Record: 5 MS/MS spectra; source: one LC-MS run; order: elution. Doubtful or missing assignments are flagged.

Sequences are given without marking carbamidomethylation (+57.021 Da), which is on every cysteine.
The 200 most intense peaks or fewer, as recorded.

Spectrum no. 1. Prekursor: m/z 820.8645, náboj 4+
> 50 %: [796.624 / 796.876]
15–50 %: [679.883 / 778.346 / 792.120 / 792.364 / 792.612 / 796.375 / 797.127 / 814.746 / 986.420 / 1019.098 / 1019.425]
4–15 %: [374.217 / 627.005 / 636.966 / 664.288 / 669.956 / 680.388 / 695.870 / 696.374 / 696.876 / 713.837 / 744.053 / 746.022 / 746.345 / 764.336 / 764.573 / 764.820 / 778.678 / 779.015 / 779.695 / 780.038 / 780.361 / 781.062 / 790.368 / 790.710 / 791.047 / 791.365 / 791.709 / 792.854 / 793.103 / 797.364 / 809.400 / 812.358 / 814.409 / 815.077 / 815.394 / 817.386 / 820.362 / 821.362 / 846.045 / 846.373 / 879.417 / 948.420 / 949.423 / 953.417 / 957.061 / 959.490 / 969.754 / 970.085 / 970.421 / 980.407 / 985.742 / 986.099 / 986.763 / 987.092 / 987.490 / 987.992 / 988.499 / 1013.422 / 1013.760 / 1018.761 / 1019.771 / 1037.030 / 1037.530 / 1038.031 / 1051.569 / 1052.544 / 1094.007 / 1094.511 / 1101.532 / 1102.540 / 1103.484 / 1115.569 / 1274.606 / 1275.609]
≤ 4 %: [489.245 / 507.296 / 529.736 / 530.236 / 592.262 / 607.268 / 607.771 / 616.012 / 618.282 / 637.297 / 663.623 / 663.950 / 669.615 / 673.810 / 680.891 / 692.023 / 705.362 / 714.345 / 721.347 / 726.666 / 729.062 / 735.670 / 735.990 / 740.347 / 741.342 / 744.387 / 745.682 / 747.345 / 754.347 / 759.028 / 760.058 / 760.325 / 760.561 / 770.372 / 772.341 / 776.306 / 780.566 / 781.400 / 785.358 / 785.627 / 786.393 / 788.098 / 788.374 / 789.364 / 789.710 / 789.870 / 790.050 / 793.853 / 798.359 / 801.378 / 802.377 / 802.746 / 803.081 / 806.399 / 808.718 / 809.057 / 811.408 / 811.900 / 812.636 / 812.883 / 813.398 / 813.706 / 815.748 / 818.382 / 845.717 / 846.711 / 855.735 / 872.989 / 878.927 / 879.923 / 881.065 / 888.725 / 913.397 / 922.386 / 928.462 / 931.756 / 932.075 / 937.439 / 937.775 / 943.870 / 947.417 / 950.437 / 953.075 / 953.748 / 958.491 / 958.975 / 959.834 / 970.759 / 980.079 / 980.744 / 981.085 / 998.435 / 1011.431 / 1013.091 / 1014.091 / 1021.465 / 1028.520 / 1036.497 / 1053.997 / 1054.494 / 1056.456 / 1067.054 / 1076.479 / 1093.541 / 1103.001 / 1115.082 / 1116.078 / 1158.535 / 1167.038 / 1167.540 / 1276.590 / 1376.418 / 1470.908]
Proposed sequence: LLVS[Phospho]MCQGNRDERQSVNHQMAQEDAQR
Reliability: weak
Alternatives: LLVSMCQGNRDERQS[Phospho]VNHQMAQEDAQR (very weak)
Same sequence; the site is what is uncertain.
Explained peaks, taking the likeliest candidate:
m/z 374.217: y3
m/z 489.245: y4
m/z 618.282: y5
m/z 746.345: y6
m/z 817.386: y7
m/z 948.420: y8
m/z 1076.479: y9
m/z 607.268: y10 2+
m/z 664.288: y11 2+
m/z 713.837: y12 2+
m/z 1021.465: y17 2+
m/z 790.368: y20 3+
m/z 985.742: y24 3+
m/z 1018.761: y25 3+
m/z 1056.456: y26 3+
m/z 1103.001: b18 2+
m/z 735.670: b18 3+
m/z 1167.038: b19 2+
m/z 778.346: b19 3+
m/z 845.717: b21 3+
m/z 969.754: b24 3+
m/z 529.736: y9-H2O 2+
m/z 812.358: y14-H2O 2+
m/z 814.409: b7-H3PO4
m/z 878.927: b15-H3PO4 2+
m/z 928.462: b16-H3PO4 2+
m/z 1053.997: b18-H3PO4 2+
m/z 1094.007: b18-H2O 2+
m/z 796.375: precursor-H3PO4 4+
m/z 530.236: y9-H2O 2+ isotope
m/z 607.771: y10 2+ isotope
m/z 714.345: y12 2+ isotope
m/z 747.345: y6 isotope
m/z 778.678: b19 3+ isotope
m/z 779.015: b19 3+ 2nd isotope
m/z 796.624: precursor-H3PO4 4+ isotope
m/z 796.876: precursor-H3PO4 4+ 2nd isotope
m/z 797.127: precursor-H3PO4 4+ 3rd isotope
m/z 818.382: y7 isotope
m/z 846.045: b21 3+ isotope
m/z 846.373: b21 3+ 2nd isotope
m/z 846.711: b21 3+ 3rd isotope
m/z 949.423: y8 isotope
m/z 970.085: b24 3+ isotope
m/z 970.421: b24 3+ 2nd isotope
m/z 970.759: b24 3+ 3rd isotope
m/z 1019.098: y25 3+ isotope
m/z 1019.425: y25 3+ 2nd isotope
m/z 1054.494: b18-H3PO4 2+ isotope
m/z 1094.511: b18-H2O 2+ isotope
m/z 1167.540: b19 2+ isotope

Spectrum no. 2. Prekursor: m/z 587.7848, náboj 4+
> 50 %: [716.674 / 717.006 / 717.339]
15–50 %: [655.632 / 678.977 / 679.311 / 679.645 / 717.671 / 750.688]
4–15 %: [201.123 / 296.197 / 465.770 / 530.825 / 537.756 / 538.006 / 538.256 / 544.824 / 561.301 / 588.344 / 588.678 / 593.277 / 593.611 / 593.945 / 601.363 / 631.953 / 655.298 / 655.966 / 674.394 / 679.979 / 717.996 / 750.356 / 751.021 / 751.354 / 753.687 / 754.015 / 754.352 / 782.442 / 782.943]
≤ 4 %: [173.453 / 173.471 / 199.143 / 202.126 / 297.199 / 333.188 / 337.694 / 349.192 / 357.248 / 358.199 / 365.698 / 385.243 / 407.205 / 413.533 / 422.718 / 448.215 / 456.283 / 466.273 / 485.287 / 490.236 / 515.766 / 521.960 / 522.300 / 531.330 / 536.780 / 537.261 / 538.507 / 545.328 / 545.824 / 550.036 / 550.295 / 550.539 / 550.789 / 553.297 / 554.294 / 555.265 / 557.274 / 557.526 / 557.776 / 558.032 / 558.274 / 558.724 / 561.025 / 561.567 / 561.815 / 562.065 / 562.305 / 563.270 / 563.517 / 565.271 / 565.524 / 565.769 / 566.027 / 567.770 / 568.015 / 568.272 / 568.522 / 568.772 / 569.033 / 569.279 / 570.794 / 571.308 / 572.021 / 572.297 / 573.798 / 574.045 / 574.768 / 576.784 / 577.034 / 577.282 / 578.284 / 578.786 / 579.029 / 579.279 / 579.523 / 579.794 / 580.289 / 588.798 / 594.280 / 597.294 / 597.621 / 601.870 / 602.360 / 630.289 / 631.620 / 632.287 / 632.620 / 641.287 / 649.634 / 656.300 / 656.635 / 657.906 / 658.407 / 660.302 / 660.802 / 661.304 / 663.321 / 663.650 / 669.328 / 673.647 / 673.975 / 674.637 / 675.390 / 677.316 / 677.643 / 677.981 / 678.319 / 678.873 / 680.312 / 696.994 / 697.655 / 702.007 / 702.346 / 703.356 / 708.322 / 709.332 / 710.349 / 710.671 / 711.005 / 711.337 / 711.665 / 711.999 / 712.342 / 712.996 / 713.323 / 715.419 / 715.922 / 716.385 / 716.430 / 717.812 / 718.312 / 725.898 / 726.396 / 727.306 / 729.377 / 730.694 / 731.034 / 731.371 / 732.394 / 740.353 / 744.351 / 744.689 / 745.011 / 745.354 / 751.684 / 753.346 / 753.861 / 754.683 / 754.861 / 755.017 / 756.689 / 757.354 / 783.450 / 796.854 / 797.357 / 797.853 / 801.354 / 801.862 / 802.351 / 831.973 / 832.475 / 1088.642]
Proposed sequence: VTLAAN[Deamidated]GKSADCSVEEEPWKR
Reliability: very strong
Alternatives: none
Bond coverage: 13 of 20; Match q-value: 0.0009; Order taken from the database: G7-K8, C12-S13, V14-E15, E17-R21
Explained peaks:
m/z 358.199: y5 2+
m/z 422.718: y6 2+
m/z 536.780: y8 2+
m/z 660.302: y10 2+
m/z 717.812: y11 2+
m/z 753.346: y12 2+
m/z 796.854: y13 2+
m/z 593.277: y15 3+
m/z 631.620: y16 3+
m/z 655.298: y17 3+
m/z 678.977: y18 3+
m/z 716.674: y19 3+
m/z 537.756: y19 4+
m/z 750.356: y20 3+
m/z 201.123: b2
m/z 385.243: b4
m/z 456.283: b5
m/z 571.308: b6
m/z 349.192: y5-H2O 2+
m/z 296.197: b3-H2O
m/z 553.297: b6-H2O
m/z 357.248: a4
m/z 202.126: b2 isotope
m/z 297.199: b3-H2O isotope
m/z 538.006: y19 4+ isotope
m/z 538.256: y19 4+ 2nd isotope
m/z 538.507: y19 4+ 3rd isotope
m/z 593.611: y15 3+ isotope
m/z 593.945: y15 3+ 2nd isotope
m/z 594.280: y15 3+ 3rd isotope
m/z 631.953: y16 3+ isotope
m/z 632.287: y16 3+ 2nd isotope
m/z 632.620: y16 3+ 3rd isotope
m/z 655.632: y17 3+ isotope
m/z 655.966: y17 3+ 2nd isotope
m/z 656.300: y17 3+ 3rd isotope
m/z 660.802: y10 2+ isotope
m/z 661.304: y10 2+ 2nd isotope
m/z 679.311: y18 3+ isotope
m/z 679.645: y18 3+ 2nd isotope
m/z 679.979: y18 3+ 3rd isotope
m/z 717.006: y19 3+ isotope
m/z 717.339: y19 3+ 2nd isotope
m/z 717.671: y19 3+ 3rd isotope
m/z 718.312: y11 2+ isotope
m/z 750.688: y20 3+ isotope
m/z 751.021: y20 3+ 2nd isotope
m/z 751.354: y20 3+ 3rd isotope
m/z 797.357: y13 2+ isotope
m/z 797.853: y13 2+ 2nd isotope

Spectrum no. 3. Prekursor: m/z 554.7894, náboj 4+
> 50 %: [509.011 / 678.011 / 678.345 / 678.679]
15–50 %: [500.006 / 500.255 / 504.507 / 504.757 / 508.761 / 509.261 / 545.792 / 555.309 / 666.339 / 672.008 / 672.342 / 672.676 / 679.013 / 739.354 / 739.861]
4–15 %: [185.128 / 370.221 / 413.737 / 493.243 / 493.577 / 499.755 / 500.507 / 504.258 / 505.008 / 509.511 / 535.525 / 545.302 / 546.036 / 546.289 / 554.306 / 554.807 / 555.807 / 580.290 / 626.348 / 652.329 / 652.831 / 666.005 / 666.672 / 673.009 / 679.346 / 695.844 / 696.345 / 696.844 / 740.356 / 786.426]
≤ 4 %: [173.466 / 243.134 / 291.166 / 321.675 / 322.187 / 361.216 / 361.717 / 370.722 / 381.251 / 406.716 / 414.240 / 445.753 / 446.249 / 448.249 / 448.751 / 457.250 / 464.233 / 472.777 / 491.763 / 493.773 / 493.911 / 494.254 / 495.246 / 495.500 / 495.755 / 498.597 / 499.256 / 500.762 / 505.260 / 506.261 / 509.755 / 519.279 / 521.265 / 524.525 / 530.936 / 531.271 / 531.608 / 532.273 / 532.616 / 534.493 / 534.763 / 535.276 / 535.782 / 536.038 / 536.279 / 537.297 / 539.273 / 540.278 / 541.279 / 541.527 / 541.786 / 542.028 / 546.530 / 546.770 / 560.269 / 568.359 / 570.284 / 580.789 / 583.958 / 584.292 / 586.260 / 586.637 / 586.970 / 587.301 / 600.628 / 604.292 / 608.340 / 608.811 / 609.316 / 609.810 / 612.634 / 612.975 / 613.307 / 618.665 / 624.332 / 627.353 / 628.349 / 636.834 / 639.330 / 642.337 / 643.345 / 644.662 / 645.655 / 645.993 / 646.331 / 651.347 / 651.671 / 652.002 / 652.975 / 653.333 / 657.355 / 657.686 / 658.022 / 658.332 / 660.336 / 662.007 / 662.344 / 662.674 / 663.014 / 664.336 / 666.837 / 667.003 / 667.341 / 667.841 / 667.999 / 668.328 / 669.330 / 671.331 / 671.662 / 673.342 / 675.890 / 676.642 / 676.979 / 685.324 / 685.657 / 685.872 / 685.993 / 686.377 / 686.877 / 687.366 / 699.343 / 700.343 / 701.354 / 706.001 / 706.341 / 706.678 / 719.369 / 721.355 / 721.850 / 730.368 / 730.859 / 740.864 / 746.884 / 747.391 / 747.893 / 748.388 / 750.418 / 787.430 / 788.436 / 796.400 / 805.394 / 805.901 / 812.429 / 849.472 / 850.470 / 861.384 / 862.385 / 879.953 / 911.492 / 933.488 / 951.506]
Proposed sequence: ALPVSGTLSSSNPDLLQSHHR
Reliability: moderate
Alternatives: none
Explained peaks:
m/z 664.336: y5
m/z 445.753: y7 2+
m/z 608.811: y10 2+
m/z 652.329: y11 2+
m/z 695.844: y12 2+
m/z 464.233: y12 3+
m/z 739.354: y13 2+
m/z 493.243: y13 3+
m/z 530.936: y14 3+
m/z 612.634: y17 3+
m/z 645.655: y18 3+
m/z 678.011: y19 3+
m/z 508.761: y19 4+
m/z 185.128: b2
m/z 381.251: b4
m/z 626.348: b7
m/z 494.254: y8-H2O 2+
m/z 608.340: b7-H2O
m/z 493.577: y13 3+ isotope
m/z 493.911: y13 3+ 2nd isotope
m/z 509.011: y19 4+ isotope
m/z 509.261: y19 4+ 2nd isotope
m/z 509.511: y19 4+ 3rd isotope
m/z 531.271: y14 3+ isotope
m/z 531.608: y14 3+ 2nd isotope
m/z 609.316: y10 2+ isotope
m/z 627.353: b7 isotope
m/z 645.993: y18 3+ isotope
m/z 646.331: y18 3+ 2nd isotope
m/z 652.831: y11 2+ isotope
m/z 653.333: y11 2+ 2nd isotope
m/z 678.345: y19 3+ isotope
m/z 678.679: y19 3+ 2nd isotope
m/z 679.013: y19 3+ 3rd isotope
m/z 696.345: y12 2+ isotope
m/z 696.844: y12 2+ 2nd isotope
m/z 739.861: y13 2+ isotope

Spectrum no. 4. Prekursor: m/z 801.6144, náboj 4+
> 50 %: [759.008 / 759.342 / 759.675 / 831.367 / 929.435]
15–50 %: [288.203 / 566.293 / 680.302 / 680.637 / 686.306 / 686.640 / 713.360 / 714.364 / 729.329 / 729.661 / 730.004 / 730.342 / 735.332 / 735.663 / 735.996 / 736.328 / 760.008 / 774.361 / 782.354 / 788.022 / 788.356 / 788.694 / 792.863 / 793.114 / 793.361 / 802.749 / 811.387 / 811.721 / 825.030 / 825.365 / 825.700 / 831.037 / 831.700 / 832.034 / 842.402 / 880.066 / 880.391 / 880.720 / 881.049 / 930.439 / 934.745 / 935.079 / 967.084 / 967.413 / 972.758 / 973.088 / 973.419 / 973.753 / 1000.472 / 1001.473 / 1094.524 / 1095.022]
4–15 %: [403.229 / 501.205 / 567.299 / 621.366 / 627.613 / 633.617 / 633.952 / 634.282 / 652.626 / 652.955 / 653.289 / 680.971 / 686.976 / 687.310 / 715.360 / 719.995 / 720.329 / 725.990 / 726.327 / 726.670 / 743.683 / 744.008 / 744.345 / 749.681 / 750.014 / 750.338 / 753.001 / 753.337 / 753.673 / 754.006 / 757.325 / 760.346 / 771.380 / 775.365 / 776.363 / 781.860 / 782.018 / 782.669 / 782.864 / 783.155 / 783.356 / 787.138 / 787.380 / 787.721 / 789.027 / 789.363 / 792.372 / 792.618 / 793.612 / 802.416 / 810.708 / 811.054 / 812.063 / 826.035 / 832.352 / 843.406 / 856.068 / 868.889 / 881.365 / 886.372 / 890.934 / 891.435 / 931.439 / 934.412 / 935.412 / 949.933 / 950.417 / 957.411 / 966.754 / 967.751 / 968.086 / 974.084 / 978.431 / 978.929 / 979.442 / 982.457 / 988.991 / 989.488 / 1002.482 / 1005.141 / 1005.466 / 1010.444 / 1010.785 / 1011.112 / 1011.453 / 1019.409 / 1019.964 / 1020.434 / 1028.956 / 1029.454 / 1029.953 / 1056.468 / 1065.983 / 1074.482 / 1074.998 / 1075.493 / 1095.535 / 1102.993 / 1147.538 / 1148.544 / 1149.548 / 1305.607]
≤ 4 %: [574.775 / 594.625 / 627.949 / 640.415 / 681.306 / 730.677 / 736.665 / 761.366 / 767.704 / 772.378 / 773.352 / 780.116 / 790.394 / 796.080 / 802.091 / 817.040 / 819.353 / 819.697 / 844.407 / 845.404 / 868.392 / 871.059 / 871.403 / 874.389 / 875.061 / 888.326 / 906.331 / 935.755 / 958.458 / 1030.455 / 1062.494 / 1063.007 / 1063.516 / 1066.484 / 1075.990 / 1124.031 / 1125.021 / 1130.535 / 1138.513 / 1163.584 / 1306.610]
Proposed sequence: unidentified

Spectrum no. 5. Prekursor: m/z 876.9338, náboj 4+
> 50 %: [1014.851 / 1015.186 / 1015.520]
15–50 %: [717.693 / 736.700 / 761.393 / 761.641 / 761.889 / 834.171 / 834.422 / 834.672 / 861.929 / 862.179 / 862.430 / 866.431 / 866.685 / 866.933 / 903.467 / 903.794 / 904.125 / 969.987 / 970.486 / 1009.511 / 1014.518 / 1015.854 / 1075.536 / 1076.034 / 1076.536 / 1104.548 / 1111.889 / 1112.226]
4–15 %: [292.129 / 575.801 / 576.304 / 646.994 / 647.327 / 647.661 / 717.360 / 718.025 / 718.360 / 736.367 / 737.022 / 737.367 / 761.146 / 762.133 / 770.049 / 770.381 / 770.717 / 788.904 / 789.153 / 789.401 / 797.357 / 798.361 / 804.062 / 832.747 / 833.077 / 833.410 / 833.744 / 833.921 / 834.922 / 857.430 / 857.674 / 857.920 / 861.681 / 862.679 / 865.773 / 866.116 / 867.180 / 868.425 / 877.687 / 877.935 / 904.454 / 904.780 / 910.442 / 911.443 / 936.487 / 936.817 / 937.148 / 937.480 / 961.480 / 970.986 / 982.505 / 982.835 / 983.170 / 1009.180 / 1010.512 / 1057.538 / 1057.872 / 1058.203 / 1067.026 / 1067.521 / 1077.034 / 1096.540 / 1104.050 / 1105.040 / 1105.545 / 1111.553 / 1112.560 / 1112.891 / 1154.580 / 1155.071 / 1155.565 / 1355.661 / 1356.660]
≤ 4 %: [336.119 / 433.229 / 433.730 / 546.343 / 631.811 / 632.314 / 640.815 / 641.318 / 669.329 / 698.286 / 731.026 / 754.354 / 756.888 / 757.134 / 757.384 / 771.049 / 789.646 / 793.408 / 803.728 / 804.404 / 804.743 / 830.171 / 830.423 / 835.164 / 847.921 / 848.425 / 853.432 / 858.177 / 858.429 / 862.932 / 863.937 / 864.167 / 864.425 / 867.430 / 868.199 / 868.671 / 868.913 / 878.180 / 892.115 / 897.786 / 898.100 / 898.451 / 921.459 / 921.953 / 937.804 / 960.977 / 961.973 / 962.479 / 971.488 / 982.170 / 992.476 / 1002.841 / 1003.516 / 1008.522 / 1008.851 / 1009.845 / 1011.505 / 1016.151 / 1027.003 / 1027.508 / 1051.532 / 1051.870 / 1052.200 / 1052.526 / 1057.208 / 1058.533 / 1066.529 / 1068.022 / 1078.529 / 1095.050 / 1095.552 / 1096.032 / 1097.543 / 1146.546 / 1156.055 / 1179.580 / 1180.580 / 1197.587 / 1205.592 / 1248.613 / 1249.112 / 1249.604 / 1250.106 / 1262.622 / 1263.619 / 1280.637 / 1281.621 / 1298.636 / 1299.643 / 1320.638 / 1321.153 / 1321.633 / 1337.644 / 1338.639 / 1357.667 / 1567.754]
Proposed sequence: [Carbamyl]-EYQPHVIVSTTGPNPFNTLTDRELEEYRR
Reliability: weak
Alternatives: none
Explained peaks:
m/z 433.229: y6 2+
m/z 575.801: y8 2+
m/z 847.921: y13 2+
m/z 921.459: y14 2+
m/z 969.987: y15 2+
m/z 646.994: y15 3+
m/z 1027.003: y16 2+
m/z 1075.536: y17 2+
m/z 717.360: y17 3+
m/z 1104.050: y18 2+
m/z 736.367: y18 3+
m/z 1154.580: y19 2+
m/z 770.049: y19 3+
m/z 803.728: y20 3+
m/z 1248.613: y21 2+
m/z 832.747: y21 3+
m/z 865.773: y22 3+
m/z 903.467: y23 3+
m/z 936.487: y24 3+
m/z 982.170: y25 3+
m/z 1014.518: y26 3+
m/z 761.146: y26 4+
m/z 1057.208: y27 3+
m/z 1111.553: y28 3+
m/z 833.921: y28 4+
m/z 336.119: b2
m/z 698.286: b5
m/z 797.357: b6
m/z 910.442: b7
m/z 1009.511: b8
m/z 1197.587: b10
m/z 1298.636: b11
m/z 1355.661: b12
m/z 1320.638: b23 2+
m/z 961.480: b25 3+
m/z 960.977: y15-H2O 2+
m/z 1066.529: y17-H2O 2+
m/z 1067.026: y17-NH3 2+
m/z 1095.050: y18-H2O 2+
m/z 992.476: b8-NH3
m/z 1078.529: b9-H2O
m/z 1179.580: b10-H2O
m/z 1280.637: b11-H2O
m/z 1281.621: b11-NH3
m/z 640.815: b11-H2O 2+
m/z 641.318: b11-NH3 2+
m/z 1337.644: b12-H2O
m/z 669.329: b12-H2O 2+
m/z 546.343: PHVIV internal
m/z 433.730: y6 2+ isotope
m/z 576.304: y8 2+ isotope
m/z 647.327: y15 3+ isotope
m/z 647.661: y15 3+ 2nd isotope
m/z 717.693: y17 3+ isotope
m/z 718.025: y17 3+ 2nd isotope
m/z 718.360: y17 3+ 3rd isotope
m/z 736.700: y18 3+ isotope
m/z 761.393: y26 4+ isotope
m/z 761.641: y26 4+ 2nd isotope
m/z 761.889: y26 4+ 3rd isotope
m/z 770.381: y19 3+ isotope
m/z 770.717: y19 3+ 2nd isotope
m/z 771.049: y19 3+ 3rd isotope
m/z 798.361: b6 isotope
m/z 804.062: y20 3+ isotope
m/z 804.404: y20 3+ 2nd isotope
m/z 804.743: y20 3+ 3rd isotope
m/z 833.077: y21 3+ isotope
m/z 833.410: y21 3+ 2nd isotope
m/z 833.744: y21 3+ 3rd isotope
m/z 834.171: y28 4+ isotope
m/z 834.422: y28 4+ 2nd isotope
m/z 834.672: y28 4+ 3rd isotope
m/z 848.425: y13 2+ isotope
m/z 866.116: y22 3+ isotope
m/z 903.794: y23 3+ isotope
m/z 904.125: y23 3+ 2nd isotope
m/z 904.454: y23 3+ 3rd isotope
m/z 911.443: b7 isotope
m/z 921.953: y14 2+ isotope
m/z 936.817: y24 3+ isotope
m/z 937.148: y24 3+ 2nd isotope
m/z 937.480: y24 3+ 3rd isotope
m/z 970.486: y15 2+ isotope
m/z 970.986: y15 2+ 2nd isotope
m/z 971.488: y15 2+ 3rd isotope
m/z 982.505: y25 3+ isotope
m/z 982.835: y25 3+ 2nd isotope
m/z 983.170: y25 3+ 3rd isotope
m/z 1010.512: b8 isotope
m/z 1014.851: y26 3+ isotope
m/z 1015.186: y26 3+ 2nd isotope
m/z 1015.520: y26 3+ 3rd isotope
m/z 1027.508: y16 2+ isotope
m/z 1057.538: y27 3+ isotope
m/z 1057.872: y27 3+ 2nd isotope
m/z 1058.203: y27 3+ 3rd isotope
m/z 1067.521: y17-NH3 2+ isotope
m/z 1068.022: y17-NH3 2+ 2nd isotope
m/z 1076.034: y17 2+ isotope
m/z 1076.536: y17 2+ 2nd isotope
m/z 1077.034: y17 2+ 3rd isotope
m/z 1095.552: y18-H2O 2+ isotope
m/z 1104.548: y18 2+ isotope
m/z 1105.040: y18 2+ 2nd isotope
m/z 1105.545: y18 2+ 3rd isotope
m/z 1111.889: y28 3+ isotope
m/z 1112.226: y28 3+ 2nd isotope
m/z 1112.560: y28 3+ 3rd isotope
m/z 1180.580: b10-H2O isotope
m/z 1249.112: y21 2+ isotope
m/z 1249.604: y21 2+ 2nd isotope
m/z 1250.106: y21 2+ 3rd isotope
m/z 1299.643: b11 isotope
m/z 1338.639: b12-H2O isotope
m/z 1356.660: b12 isotope
m/z 1357.667: b12 2nd isotope

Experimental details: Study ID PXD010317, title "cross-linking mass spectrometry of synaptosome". The analysed material came from Mus musculus. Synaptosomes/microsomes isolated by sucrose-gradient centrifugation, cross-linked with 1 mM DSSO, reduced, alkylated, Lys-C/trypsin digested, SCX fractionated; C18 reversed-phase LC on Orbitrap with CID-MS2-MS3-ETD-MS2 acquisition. Sample details: run type: fraction series; strain: C57BL/6; material: hippocampus; extract: synaptosome fraction; treatment: DSSO cross-linking; fraction: SCX fraction 17. Digestion was done with trypsin. Instrument: LTQ Orbitrap Elite, CID.